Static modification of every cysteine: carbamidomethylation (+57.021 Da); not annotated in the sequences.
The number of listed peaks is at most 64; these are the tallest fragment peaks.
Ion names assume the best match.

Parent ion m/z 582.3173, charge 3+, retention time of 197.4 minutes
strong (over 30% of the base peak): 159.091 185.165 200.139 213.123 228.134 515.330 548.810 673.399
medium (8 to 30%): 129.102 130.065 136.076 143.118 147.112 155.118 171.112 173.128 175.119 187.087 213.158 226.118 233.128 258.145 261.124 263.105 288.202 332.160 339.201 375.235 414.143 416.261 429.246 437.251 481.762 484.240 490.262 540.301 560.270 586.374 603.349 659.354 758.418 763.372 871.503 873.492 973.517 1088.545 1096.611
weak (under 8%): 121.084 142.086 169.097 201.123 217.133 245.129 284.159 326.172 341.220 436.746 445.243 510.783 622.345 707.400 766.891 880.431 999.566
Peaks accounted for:
- y1, 175.119
- y2, 288.202
- y3, 416.261
- y4, 515.330
- y5, 586.374
- y6, 673.399
- y9, 973.517
- y10, 1088.545
- y14^2+, 766.891
- b2, 213.158
- a2, 185.165
- int(SAV), 258.145
- int(PYA), 332.160
- int(VQL), 341.220
- int(PYAL), 445.243
- int(PYALD), 560.270
- immonium Y, 136.076
- immonium W, 159.091
Best candidate: LVPYALDGGWSAVQLR
Estimated confidence: 0.99
Also possible: -
Modifications: none
Elemental formula: C81H125N21O22
Precursor error: -0.4 ppm
Intensity explained: 32%
Precursor neutral mass: 1743.930 Da

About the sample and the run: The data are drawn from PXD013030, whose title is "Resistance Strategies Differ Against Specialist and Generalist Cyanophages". Recorded for this sample: organism: Synechococcus; treatment: uninfected. Proteins were subjected to digestion with trypsin. Fragment spectra were generated by HCD and measured on Q Exactive.